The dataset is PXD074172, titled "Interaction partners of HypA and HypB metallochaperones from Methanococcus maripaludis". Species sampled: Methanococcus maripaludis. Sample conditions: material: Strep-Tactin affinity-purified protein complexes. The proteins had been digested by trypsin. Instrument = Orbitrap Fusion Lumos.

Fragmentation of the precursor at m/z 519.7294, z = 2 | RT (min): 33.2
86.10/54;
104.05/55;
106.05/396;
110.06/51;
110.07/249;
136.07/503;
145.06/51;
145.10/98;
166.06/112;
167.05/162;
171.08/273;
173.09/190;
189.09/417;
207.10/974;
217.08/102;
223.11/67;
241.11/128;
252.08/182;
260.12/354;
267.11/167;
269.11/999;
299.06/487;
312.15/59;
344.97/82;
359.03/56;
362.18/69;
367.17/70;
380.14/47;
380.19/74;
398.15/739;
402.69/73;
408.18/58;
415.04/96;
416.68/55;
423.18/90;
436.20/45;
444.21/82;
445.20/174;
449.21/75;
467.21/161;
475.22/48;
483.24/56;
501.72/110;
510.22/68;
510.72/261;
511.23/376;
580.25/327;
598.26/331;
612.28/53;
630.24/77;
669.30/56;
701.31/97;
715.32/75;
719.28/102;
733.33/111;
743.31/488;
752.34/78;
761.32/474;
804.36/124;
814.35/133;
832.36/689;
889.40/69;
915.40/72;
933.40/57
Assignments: 86.10 immonium L/I | 104.05 immonium M | 106.05 y1 | 110.07 immonium H | 136.07 immonium Y | 145.10 internal AT-CO | 173.09 internal AT | 189.09 y2-H2O | 207.10 y2 | 241.11 a2 | 260.12 y3-H2O | 267.11 internal HE | 269.11 b2 | 362.18 internal HEL-H2O | 380.14 b3-H2O | 380.19 internal HEL | 398.15 b3 | 416.68 b7^2 | 423.18 y4-H2O | 445.20 y8-H2O^2 | 467.21 b8^2 | 483.24 a4 | 510.22 y5-H2O | 510.72 precursor-H2O^2 | 511.23 b4 | 580.25 b5-H2O | 598.26 b5 | 733.33 a6 | 743.31 b6-H2O | 752.34 y7-H2O | 761.32 b6 | 804.36 a7 | 814.35 b7-H2O | 832.36 b7 | 889.40 y8-H2O | 915.40 b8-H2O | 933.40 b8
Candidate: MHELSYATS
Assignment confidence: confident
Formula: C44H67N11O16S; Monoisotopic mass: 1037.4488 Da; Mass error: -4.4 ppm; Bonds covered: 7 of 8; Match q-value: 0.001; Protein's organism: Methanococcus maripaludis; Specificity: one end was not made by the enzyme; Order taken from the database: M1-H2